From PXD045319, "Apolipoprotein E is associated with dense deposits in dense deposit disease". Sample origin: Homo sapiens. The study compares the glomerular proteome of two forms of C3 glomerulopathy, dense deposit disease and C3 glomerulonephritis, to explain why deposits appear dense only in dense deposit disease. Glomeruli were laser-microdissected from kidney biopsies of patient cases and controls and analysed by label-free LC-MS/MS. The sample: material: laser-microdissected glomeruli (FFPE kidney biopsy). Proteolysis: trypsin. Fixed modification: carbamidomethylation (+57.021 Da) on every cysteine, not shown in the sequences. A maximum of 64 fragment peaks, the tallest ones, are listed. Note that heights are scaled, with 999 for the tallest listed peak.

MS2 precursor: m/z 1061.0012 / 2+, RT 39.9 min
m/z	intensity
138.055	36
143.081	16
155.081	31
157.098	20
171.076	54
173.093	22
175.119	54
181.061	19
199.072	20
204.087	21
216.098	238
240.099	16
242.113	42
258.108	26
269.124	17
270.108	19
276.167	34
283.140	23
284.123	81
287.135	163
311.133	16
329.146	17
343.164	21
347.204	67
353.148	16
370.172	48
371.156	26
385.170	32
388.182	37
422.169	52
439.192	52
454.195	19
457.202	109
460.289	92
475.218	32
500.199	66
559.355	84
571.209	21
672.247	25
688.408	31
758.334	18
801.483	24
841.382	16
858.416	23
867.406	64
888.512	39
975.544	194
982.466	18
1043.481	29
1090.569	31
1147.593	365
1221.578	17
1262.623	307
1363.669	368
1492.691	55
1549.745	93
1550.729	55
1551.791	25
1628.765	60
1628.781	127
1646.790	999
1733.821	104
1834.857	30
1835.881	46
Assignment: SQATSPGQ[+0.9840]TN[+0.9840]GDSSLEVLATR
Confidence: firm, 99%
PTMs: deamidation on Q8 and deamidation on N10; Molecular formula: C85H141N25O38; Theoretical neutral mass: 2119.9869 Da; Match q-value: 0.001; From protein: PDZ and LIM domain protein 2 (PDLIM2, Q96JY6); Residues: 83-103; Species: Homo sapiens; Measured neutral mass: 2119.988 Da; Residues the ladder does not order: S1-Q2
Peak annotations:
internal-PG 155.081
internal-AT 173.093
y1 175.119
b2-NH3 199.072
b2 216.098
internal-SPG 242.113
b3-H2O 269.124
b3-NH3 270.108
y2 276.167
internal-PGQ[+0.9840] 284.123
b3 287.135
internal-TSPG 343.164
y3 347.204
b4-H2O 370.172
b4-NH3 371.156
internal-PGQ[+0.9840]T 385.170
b4 388.182
b5-H2O 457.202
y4 460.289
b5 475.218
internal-PGQ[+0.9840]TN[+0.9840] 500.199
y5 559.355
y6 688.408
b8 758.334
y7 801.483
b9-H2O 841.382
y17-H2O++ 858.416
y17++ 867.406
y8 888.512
y9 975.544
y10 1090.569
y11 1147.593
y12 1262.623
y13 1363.669
y14 1492.691
y15 1549.745
y16-H2O 1628.781
y16 1646.790
y17 1733.821
y18 1834.857